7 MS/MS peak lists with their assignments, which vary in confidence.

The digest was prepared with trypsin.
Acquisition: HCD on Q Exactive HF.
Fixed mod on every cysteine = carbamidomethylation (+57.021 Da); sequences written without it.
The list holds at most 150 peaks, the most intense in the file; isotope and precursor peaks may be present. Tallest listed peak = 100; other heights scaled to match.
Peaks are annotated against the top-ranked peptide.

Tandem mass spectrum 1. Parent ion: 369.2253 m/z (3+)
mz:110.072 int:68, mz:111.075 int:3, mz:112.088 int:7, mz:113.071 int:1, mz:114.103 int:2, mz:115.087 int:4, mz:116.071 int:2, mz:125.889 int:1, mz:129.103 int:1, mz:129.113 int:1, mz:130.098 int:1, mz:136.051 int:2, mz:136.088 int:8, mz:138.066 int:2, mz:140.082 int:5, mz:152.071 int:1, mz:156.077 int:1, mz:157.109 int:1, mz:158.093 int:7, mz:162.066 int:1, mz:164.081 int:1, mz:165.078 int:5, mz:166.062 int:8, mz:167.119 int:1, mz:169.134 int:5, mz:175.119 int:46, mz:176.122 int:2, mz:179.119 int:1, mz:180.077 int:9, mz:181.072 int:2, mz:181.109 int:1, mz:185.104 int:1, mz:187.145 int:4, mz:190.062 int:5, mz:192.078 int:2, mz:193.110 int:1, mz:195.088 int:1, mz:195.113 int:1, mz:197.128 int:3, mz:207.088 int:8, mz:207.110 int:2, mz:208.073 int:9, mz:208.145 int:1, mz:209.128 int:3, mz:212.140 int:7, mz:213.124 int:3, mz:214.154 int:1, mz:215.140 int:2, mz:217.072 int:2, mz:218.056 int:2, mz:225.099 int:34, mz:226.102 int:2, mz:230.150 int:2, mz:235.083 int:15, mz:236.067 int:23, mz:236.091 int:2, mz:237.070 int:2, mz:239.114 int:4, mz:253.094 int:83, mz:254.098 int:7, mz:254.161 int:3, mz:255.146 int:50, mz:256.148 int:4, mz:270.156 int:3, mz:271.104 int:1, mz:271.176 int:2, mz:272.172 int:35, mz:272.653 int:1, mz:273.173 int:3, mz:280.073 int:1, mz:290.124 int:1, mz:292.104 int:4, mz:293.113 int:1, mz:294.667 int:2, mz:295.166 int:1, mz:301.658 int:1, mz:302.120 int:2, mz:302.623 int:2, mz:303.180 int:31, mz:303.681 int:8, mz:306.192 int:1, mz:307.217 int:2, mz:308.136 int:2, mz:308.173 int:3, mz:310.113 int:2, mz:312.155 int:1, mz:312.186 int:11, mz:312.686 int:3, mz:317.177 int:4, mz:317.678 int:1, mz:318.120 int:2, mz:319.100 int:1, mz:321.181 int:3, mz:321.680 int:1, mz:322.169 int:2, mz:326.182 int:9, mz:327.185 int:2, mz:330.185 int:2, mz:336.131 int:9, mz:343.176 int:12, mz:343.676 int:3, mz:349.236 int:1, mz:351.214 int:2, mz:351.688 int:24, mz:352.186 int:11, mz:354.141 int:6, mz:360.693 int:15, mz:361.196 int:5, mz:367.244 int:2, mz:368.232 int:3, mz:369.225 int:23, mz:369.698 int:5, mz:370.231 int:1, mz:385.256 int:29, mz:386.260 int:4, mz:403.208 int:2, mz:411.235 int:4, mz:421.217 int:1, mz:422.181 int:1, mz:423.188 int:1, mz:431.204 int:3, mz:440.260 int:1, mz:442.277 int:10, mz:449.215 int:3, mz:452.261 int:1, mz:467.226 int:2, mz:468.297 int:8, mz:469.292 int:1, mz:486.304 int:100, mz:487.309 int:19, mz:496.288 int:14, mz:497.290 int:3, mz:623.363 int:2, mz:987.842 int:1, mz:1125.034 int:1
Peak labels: no ion series assigned
Peptide candidates: not identified

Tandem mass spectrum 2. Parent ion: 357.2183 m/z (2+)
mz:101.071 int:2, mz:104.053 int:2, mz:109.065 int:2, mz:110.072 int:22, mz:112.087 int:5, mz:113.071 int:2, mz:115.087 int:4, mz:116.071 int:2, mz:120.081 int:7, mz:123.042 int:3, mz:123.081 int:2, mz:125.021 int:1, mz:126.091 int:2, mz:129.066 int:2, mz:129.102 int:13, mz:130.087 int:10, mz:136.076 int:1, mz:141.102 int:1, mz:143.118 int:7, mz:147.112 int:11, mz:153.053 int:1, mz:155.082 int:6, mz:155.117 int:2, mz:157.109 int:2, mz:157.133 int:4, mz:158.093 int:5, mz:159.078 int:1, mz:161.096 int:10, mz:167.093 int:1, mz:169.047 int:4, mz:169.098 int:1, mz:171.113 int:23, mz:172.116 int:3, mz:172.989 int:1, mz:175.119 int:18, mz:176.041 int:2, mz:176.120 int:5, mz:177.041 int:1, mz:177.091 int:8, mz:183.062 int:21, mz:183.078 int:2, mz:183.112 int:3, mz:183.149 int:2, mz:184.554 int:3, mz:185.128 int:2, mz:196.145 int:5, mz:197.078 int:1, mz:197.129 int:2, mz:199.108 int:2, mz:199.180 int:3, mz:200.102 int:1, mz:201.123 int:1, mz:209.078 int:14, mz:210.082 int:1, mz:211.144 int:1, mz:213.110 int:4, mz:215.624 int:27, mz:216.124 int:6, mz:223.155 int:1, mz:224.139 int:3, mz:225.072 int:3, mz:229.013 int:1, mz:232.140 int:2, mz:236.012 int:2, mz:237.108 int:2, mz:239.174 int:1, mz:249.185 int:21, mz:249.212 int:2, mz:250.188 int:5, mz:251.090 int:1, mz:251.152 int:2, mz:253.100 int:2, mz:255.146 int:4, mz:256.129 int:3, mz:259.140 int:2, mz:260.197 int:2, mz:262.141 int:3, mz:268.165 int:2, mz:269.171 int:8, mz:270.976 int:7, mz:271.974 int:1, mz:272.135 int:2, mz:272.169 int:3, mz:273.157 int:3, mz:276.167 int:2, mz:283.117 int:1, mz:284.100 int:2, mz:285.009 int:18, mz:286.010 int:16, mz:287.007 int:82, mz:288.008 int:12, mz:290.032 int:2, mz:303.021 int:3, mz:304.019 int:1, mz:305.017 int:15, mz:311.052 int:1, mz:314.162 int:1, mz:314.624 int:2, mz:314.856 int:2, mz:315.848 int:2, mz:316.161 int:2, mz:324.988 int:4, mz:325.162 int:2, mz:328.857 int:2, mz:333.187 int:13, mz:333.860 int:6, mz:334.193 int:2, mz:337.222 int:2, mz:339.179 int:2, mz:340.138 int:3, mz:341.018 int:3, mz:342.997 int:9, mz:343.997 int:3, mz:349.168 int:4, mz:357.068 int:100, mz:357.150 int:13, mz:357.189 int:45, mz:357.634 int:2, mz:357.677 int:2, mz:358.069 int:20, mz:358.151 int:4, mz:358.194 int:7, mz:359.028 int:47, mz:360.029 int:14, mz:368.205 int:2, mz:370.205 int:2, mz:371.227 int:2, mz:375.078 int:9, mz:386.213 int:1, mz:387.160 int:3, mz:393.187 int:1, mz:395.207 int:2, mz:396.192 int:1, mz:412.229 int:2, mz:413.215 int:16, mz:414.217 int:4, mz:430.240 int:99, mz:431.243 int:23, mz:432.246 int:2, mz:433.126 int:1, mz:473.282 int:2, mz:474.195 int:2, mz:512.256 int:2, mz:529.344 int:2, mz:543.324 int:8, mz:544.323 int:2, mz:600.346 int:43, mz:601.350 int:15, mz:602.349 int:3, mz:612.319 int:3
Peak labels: 112.087 (immonium R-NH3), 143.118 (a_2), 157.109 (y_1-H2O), 158.093 (y_1-NH3), 171.113 (b_2), 172.116 (b_2 isotope), 175.119 (y_1), 215.624 (y_4^2), 216.124 (y_4^2 isotope), 256.129 (int PGT), 259.140 (y_2-NH3), 268.165 (int GLP), 272.169 (y_5^2), 276.167 (y_2), 316.161 (y_3-NH3), 333.187 (y_3), 334.193 (y_3 isotope), 412.229 (y_4-H2O), 413.215 (y_4-NH3), 414.217 (y_4-NH3 isotope), 430.240 (y_4), 431.243 (y_4 isotope), 432.246 (y_4 2nd isotope), 543.324 (y_5), 544.323 (y_5 isotope), 600.346 (y_6), 601.350 (y_6 isotope), 602.349 (y_6 2nd isotope)
Peptide candidates:
- IGLPGTR 95%

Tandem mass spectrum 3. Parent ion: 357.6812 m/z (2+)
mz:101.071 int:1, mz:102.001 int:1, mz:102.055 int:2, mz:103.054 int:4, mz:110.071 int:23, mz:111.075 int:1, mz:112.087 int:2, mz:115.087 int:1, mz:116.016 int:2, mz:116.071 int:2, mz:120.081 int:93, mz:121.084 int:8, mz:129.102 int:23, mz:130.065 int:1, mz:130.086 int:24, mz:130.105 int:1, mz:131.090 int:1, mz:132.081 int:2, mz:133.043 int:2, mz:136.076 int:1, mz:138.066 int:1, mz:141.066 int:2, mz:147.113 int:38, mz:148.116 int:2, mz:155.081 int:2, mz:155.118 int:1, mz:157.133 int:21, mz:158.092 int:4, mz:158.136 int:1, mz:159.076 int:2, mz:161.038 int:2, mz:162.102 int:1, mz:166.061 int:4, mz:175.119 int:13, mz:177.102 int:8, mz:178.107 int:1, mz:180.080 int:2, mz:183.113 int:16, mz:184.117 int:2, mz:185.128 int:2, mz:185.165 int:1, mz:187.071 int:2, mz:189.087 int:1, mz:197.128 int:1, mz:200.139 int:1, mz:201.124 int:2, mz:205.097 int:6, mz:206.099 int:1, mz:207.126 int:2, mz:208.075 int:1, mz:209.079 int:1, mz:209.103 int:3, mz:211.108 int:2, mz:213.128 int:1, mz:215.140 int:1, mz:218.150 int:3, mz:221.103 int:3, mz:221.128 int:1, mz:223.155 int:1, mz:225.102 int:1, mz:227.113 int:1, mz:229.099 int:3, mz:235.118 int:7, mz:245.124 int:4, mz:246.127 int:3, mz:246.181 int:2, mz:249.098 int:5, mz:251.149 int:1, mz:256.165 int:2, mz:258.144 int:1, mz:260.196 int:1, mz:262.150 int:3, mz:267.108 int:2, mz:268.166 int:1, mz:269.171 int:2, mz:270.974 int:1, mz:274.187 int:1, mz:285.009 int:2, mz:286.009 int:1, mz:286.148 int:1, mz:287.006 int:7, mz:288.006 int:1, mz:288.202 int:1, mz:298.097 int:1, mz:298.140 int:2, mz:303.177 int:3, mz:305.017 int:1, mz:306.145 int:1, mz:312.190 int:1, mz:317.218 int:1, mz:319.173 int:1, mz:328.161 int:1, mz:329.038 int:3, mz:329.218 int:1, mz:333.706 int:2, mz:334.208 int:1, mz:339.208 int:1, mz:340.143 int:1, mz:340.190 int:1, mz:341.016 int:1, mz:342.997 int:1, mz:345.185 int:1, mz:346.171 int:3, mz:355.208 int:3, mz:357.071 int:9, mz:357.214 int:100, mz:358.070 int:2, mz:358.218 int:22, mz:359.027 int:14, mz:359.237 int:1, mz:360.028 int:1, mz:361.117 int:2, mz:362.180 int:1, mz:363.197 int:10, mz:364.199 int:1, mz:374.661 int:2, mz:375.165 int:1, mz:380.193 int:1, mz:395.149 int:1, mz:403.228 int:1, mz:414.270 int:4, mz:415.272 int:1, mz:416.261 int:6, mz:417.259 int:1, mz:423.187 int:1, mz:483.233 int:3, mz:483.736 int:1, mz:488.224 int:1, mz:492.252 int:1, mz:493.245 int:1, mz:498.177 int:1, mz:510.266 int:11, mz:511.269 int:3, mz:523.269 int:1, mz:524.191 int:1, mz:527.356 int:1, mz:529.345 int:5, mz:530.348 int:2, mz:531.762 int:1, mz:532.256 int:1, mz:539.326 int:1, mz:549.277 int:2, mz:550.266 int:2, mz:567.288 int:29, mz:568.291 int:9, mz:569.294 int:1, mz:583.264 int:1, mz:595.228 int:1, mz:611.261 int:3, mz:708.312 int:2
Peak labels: no ion series assigned
Peptide candidates: unknown

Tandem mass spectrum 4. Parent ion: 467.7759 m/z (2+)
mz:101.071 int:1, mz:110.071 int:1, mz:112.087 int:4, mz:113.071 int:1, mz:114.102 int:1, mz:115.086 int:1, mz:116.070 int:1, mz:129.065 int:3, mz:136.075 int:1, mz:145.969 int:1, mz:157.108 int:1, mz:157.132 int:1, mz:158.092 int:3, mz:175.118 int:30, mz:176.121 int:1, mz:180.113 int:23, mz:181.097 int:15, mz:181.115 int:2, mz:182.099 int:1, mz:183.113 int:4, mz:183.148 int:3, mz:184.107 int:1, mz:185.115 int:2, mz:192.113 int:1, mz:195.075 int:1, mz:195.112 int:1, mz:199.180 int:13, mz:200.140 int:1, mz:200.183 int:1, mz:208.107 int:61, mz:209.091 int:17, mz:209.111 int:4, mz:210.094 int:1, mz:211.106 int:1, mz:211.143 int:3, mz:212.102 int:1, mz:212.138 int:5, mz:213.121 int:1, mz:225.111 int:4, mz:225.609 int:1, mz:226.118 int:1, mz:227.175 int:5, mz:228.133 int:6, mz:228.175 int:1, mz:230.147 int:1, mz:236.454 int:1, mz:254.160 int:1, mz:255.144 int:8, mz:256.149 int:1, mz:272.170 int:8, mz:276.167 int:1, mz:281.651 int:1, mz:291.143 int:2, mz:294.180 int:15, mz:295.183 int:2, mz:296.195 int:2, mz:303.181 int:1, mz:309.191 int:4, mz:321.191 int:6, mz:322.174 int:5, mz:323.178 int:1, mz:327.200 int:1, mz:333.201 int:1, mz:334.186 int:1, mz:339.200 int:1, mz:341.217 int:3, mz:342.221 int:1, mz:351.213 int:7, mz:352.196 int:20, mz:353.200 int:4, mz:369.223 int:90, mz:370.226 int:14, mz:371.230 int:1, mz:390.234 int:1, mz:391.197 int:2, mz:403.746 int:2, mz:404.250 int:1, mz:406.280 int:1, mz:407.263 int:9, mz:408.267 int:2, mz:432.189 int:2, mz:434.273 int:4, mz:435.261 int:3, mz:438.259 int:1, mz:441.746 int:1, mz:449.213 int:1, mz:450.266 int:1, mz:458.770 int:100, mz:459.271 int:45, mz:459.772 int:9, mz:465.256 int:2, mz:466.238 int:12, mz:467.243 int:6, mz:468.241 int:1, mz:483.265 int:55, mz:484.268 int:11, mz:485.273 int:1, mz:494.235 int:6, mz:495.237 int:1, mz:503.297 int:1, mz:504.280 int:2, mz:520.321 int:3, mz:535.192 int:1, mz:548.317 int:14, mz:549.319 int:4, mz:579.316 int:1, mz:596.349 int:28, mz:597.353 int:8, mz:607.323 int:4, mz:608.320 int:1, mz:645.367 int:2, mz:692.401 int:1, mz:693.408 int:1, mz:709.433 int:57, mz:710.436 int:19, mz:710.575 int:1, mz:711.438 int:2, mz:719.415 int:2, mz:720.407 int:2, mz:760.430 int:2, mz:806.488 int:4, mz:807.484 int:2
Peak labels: 101.071 (a_1), 112.087 (immonium R-NH3), 136.075 (immonium Y), 157.108 (y_1-H2O), 158.092 (y_1-NH3), 175.118 (y_1), 176.121 (y_1 isotope), 200.140 (a_2), 211.106 (b_2-NH3), 228.133 (b_2), 391.197 (b_3), 403.746 (y_6^2), 404.250 (y_6^2 isotope), 458.770 (prec-H2O^2), 459.271 (prec-H2O^2 isotope), 459.772 (prec-H2O^2 2nd isotope), 504.280 (b_4), 760.430 (b_6), 806.488 (y_6), 807.484 (y_6 isotope)
Peptide candidates:
- QVYLQKR 50%
- QVFEKKR 5%
The fragments do not clearly separate these candidates.

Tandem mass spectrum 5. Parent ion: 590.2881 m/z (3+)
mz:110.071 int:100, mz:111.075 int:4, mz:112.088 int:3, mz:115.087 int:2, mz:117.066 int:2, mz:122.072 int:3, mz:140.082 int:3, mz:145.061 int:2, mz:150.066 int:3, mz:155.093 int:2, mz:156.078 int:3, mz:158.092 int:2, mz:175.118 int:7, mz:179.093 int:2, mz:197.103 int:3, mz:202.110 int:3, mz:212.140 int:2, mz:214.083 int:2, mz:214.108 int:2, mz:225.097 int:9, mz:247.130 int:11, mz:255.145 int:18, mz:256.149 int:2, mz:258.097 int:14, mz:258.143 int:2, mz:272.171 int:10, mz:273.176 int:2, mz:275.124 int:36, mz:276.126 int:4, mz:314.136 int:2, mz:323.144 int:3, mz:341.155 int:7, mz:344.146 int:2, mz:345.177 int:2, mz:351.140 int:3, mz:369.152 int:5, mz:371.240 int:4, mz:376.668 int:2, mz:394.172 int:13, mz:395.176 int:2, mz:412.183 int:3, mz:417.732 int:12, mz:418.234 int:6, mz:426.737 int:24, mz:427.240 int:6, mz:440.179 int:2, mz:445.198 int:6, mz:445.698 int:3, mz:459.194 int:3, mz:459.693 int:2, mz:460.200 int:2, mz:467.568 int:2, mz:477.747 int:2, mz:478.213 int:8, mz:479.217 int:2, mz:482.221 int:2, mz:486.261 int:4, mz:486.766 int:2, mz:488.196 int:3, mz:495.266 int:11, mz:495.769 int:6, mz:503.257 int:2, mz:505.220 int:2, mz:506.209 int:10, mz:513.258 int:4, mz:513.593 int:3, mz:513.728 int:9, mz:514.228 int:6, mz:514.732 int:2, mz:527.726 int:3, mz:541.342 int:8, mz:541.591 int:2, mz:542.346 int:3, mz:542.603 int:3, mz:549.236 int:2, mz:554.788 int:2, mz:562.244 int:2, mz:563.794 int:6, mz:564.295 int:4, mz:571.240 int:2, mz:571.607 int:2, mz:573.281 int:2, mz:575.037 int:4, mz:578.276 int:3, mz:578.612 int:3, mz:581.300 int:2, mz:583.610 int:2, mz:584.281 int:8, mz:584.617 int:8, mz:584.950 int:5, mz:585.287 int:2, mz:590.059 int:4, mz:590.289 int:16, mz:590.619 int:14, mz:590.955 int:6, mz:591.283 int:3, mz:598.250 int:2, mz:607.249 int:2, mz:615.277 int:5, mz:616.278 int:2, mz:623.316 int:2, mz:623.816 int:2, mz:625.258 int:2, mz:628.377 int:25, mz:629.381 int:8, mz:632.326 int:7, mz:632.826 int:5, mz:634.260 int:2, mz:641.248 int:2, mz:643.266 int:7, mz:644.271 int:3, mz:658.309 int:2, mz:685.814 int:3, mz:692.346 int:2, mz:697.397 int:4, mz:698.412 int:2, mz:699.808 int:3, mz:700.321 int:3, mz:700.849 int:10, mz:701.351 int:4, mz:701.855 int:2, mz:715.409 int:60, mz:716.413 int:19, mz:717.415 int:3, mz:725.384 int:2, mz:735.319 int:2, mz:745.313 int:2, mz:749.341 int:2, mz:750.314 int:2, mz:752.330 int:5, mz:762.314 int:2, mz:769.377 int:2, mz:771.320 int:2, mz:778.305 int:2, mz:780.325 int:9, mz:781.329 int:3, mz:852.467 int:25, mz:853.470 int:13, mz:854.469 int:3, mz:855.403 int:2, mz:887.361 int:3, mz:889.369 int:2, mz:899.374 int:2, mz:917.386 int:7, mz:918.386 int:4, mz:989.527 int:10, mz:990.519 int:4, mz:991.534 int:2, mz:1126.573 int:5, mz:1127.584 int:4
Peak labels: no ion series assigned
Peptide candidates: unassigned

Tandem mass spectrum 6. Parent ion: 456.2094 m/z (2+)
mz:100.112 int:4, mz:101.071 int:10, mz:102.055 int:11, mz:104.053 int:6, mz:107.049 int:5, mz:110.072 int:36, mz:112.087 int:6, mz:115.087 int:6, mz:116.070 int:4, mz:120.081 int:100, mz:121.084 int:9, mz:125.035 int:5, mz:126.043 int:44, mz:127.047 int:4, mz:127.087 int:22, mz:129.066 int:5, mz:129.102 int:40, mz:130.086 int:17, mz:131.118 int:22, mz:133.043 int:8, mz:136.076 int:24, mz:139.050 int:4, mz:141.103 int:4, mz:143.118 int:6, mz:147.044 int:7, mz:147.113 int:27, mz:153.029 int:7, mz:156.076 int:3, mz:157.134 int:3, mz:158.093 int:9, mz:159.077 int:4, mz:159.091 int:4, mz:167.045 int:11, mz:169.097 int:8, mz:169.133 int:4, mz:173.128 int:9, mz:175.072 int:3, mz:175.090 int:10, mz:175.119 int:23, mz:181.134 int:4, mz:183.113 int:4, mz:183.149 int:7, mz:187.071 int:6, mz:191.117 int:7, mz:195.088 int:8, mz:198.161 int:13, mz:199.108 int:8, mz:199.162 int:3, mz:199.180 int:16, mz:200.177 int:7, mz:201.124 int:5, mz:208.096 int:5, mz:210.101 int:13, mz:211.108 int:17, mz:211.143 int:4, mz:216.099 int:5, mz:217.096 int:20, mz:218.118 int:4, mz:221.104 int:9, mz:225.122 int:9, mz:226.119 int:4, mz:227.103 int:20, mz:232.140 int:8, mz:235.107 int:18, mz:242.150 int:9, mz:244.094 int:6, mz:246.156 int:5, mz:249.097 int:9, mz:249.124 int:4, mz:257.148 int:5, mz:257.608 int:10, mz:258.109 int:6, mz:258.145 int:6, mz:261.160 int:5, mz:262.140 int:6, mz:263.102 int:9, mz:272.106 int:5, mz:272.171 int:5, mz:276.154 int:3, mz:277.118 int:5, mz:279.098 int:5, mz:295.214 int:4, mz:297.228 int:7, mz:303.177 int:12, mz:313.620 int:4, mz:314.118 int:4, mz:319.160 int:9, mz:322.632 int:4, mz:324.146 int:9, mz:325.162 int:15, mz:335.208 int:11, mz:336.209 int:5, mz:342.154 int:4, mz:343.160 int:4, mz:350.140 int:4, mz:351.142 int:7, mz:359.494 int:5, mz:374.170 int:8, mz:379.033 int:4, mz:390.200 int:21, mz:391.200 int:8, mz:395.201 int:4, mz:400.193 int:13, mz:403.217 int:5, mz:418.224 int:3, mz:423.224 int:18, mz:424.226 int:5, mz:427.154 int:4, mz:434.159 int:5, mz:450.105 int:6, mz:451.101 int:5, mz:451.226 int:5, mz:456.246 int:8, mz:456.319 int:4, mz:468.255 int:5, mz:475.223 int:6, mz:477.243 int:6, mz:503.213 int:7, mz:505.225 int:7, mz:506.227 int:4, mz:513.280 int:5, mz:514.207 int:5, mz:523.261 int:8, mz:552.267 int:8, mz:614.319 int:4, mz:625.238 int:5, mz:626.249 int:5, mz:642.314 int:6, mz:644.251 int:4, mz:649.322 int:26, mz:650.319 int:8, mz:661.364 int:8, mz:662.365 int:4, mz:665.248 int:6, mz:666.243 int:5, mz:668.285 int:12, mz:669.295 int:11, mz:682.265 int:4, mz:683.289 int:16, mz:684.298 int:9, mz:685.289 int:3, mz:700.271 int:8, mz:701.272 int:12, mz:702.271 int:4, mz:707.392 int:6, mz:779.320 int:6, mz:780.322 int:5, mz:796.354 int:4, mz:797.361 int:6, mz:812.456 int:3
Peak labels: 102.055 (immonium E), 120.081 (immonium F), 121.084 (immonium F isotope), 129.102 (y_1-H2O), 130.086 (y_1-NH3), 147.113 (y_1), 235.107 (a_2), 258.145 (y_2-H2O), 263.102 (b_2), 276.154 (y_2), 325.162 (y_5^2), 374.170 (int PEF), 423.224 (y_3), 424.226 (y_3 isotope), 503.213 (int PEFE), 552.267 (y_4), 649.322 (y_5), 650.319 (y_5 isotope)
Peptide candidates:
- FDPEFEK 60%

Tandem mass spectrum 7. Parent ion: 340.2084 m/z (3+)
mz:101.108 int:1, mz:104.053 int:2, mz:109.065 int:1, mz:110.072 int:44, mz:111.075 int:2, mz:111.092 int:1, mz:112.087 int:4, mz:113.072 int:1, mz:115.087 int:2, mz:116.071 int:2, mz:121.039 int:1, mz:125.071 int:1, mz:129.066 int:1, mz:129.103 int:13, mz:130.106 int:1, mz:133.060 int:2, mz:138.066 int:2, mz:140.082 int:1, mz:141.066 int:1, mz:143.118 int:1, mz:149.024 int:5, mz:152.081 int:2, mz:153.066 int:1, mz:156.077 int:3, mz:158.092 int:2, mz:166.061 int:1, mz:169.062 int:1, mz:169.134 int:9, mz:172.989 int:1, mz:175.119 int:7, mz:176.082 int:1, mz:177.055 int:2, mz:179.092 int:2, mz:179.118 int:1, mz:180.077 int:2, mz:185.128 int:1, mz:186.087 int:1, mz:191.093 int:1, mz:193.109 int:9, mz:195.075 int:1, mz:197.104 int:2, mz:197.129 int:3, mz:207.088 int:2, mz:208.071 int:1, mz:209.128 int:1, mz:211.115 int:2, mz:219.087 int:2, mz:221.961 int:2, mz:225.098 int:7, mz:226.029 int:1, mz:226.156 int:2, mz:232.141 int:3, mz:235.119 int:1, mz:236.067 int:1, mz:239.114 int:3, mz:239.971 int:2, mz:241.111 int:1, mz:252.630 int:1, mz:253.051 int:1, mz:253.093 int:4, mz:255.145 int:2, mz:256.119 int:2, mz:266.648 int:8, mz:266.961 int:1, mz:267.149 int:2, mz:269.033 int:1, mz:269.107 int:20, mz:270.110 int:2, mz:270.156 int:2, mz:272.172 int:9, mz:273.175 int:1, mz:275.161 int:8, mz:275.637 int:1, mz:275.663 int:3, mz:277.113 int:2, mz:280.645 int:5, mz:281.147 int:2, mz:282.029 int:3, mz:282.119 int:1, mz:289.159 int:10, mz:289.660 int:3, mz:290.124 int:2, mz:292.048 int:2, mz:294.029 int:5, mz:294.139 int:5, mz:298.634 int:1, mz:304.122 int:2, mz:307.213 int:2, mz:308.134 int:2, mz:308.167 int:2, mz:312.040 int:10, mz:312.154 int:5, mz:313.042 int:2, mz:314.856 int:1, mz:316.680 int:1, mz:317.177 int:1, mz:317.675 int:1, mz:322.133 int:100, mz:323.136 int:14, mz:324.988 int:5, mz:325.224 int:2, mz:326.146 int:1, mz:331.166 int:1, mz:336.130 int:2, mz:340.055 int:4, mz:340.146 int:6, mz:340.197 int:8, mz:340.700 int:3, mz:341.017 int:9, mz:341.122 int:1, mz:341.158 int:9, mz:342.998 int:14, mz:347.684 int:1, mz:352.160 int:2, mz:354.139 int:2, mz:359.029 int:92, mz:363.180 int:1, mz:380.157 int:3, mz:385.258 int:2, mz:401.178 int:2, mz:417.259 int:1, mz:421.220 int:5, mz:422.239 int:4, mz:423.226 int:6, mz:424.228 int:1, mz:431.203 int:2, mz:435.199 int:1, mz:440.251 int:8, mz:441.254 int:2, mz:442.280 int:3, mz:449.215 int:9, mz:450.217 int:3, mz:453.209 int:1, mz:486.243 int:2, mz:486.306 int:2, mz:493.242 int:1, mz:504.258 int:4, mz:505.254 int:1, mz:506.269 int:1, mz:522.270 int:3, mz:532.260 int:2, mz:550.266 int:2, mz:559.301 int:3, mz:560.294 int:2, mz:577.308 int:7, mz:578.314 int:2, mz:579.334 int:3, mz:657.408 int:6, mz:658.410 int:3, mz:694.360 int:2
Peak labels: no ion series assigned
Peptide candidates: no confident match